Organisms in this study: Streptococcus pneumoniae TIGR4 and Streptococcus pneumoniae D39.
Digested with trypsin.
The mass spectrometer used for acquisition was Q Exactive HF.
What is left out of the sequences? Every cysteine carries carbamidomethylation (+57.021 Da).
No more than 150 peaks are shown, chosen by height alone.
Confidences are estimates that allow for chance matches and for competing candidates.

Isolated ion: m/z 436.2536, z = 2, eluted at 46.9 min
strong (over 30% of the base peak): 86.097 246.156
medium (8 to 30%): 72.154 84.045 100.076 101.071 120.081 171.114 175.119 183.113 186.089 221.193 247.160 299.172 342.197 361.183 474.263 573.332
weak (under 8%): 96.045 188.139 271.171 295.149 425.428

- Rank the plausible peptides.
    LGQVLDAR	0.99

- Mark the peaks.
  y2	246.156
imm(L/I)	86.097
imm(Q)	101.071
y1	175.119
y5	573.332
y3	361.183
b3	299.172
y4	474.263
y6-H2O^2	342.197
imm(Q-NH3)	84.045
b2	171.114
int. GQ	186.089
y2 isotope	247.160